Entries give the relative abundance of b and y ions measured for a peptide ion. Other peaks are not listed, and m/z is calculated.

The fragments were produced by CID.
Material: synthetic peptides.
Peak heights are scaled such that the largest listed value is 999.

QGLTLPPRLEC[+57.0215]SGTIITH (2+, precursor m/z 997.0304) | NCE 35
299.17 → 18 [b3]
370.21 → 165 [y3]
400.22 → 40 [b4]
483.29 → 74 [y4]
509.24 → 53 [y9^2]
513.30 → 75 [b5]
553.32 → 33 [b10^2]
584.34 → 53 [y5]
610.36 → 55 [b6]
633.34 → 36 [b11^2]
641.36 → 90 [y6]
692.36 → 58 [y12^2]
705.36 → 37 [b13^2]
707.41 → 32 [b7]
728.39 → 76 [y7]
740.88 → 657 [y13^2]
755.89 → 129 [b14^2]
797.42 → 222 [y14^2]
812.43 → 216 [b15^2]
863.51 → 207 [b8]
868.97 → 192 [b16^2]
888.42 → 312 [y8]
904.49 → 190 [y16^2]
919.50 → 427 [b17^2]
976.59 → 79 [b9]
1017.47 → 60 [y9]
1105.64 → 173 [b10]
1130.55 → 102 [y10]
1265.67 → 67 [b11]
1286.65 → 36 [y11]
1352.70 → 67 [b12]
1383.70 → 69 [y12]
1409.72 → 26 [b13]
1480.76 → 999 [y13]
1510.77 → 55 [b14]
1593.84 → 46 [y14]
1623.85 → 295 [b15]
1694.89 → 33 [y15]
1736.94 → 566 [b16]
1837.98 → 258 [b17]

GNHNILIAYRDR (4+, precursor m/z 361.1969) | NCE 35
145.58 → 1 [y2^2]
149.42 → 1 [y3^3]
155.07 → 7 [b3^2]
172.07 → 8 [b2]
203.77 → 2 [y4^3]
212.09 → 7 [b4^2]
223.63 → 5 [y3^2]
227.45 → 34 [y5^3]
265.15 → 5 [y6^3]
290.15 → 16 [y2]
305.16 → 47 [y4^2]
378.55 → 8 [y9^3]
381.72 → 111 [b7^2]
384.88 → 4 [b10^3]
417.24 → 18 [b8^2]
423.17 → 120 [b4]
423.22 → 120 [b11^3]
424.24 → 148 [y10^3]
446.25 → 15 [y3]
453.76 → 999 [y7^2]
462.25 → 59 [y11^3]
498.77 → 1 [b9^2]
510.30 → 18 [y8^2]
536.26 → 192 [b5]
567.32 → 4 [y9^2]
609.31 → 7 [y4]
634.33 → 8 [b11^2]
649.34 → 64 [b6]
680.35 → 1 [y5]
762.43 → 1 [b7]
833.46 → 1 [b8]

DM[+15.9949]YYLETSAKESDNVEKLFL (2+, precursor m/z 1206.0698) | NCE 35
392.25 → 28 [y3]
426.13 → 138 [b3]
520.35 → 132 [y4]
589.20 → 147 [b4]
597.31 → 18 [y10^2]
609.77 → 11 [b10^2]
649.39 → 83 [y5]
661.35 → 7 [y11^2]
674.29 → 83 [b11^2]
702.28 → 136 [b5]
717.81 → 36 [b12^2]
740.39 → 20 [y13^2]
748.46 → 57 [y6]
775.32 → 20 [b13^2]
831.32 → 184 [b6]
832.34 → 112 [b14^2]
855.43 → 51 [y15^2]
862.50 → 302 [y7]
881.88 → 55 [b15^2]
932.37 → 160 [b7]
946.40 → 90 [b16^2]
977.53 → 223 [y8]
993.51 → 84 [y17^2]
1010.45 → 260 [b17^2]
1019.40 → 70 [b8]
1064.56 → 155 [y9]
1066.99 → 999 [b18^2]
1090.44 → 225 [b9]
1140.52 → 821 [b19^2]
1148.56 → 726 [y19^2]
1193.60 → 72 [y10]
1218.53 → 33 [b10]
1321.70 → 180 [y11]
1347.58 → 144 [b11]
1392.74 → 160 [y12]
1434.61 → 86 [b12]
1479.77 → 163 [y13]
1549.64 → 474 [b13]
1580.82 → 324 [y14]
1663.68 → 104 [b14]
1709.86 → 138 [y15]
1762.75 → 157 [b15]
1822.94 → 96 [y16]
1891.79 → 199 [b16]
1986.01 → 21 [y17]

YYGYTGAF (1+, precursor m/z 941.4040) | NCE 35
294.14 → 6 [y3]
327.13 → 54 [b2]
384.16 → 154 [b3]
395.19 → 146 [y4]
547.22 → 107 [b4]
558.26 → 78 [y5]
615.28 → 192 [y6]
648.27 → 220 [b5]
705.29 → 192 [b6]
776.33 → 999 [b7]
778.34 → 34 [y7]